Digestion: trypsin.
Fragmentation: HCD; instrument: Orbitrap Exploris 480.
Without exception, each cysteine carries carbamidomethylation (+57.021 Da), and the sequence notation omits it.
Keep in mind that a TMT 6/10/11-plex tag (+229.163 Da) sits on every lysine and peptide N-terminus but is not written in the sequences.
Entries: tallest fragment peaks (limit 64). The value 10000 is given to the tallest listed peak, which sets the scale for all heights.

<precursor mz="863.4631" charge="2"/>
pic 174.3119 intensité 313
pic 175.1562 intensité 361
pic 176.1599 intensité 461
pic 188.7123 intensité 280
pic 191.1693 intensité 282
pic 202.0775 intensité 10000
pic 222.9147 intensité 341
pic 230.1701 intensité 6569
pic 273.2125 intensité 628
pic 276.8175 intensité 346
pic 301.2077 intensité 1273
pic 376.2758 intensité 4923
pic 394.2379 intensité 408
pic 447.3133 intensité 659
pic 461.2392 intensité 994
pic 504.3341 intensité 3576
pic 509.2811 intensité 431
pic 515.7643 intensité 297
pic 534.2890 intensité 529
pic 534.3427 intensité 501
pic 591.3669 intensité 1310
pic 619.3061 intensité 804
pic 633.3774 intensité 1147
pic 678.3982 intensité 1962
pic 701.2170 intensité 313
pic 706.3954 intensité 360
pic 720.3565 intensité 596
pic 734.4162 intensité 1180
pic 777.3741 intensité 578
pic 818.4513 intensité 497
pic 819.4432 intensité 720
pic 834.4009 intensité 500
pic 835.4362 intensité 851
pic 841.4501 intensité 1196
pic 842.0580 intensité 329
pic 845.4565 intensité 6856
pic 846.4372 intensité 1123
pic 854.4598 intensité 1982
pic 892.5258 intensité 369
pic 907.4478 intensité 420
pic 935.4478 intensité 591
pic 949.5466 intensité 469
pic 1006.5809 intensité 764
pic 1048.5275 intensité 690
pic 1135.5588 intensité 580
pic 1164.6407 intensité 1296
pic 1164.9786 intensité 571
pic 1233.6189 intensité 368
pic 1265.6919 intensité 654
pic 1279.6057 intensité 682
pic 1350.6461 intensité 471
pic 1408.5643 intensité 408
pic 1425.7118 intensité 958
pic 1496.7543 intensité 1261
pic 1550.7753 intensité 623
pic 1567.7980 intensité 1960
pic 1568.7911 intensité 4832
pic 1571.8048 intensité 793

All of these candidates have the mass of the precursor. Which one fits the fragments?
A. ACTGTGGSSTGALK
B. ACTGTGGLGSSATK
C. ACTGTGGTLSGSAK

C - ACTGTGGTLSGSAK.

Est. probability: 99%
Peak annotations: 230.1701 -> tag ion, 273.2125 -> a1, 301.2077 -> b1, 376.2758 -> y1, 447.3133 -> y2, 461.2392 -> b2, 534.2890 -> a3, 534.3427 -> y3, 591.3669 -> y4, 619.3061 -> b4, 678.3982 -> y5, 720.3565 -> b5, 777.3741 -> b6, 834.4009 -> b7, 854.4598 -> precursor-H2O++, 892.5258 -> y7, 907.4478 -> a8, 935.4478 -> b8, 949.5466 -> y8, 1006.5809 -> y9, 1048.5275 -> b9, 1135.5588 -> b10, 1164.6407 -> y11, 1265.6919 -> y12, 1279.6057 -> b12, 1350.6461 -> b13, 1425.7118 -> y13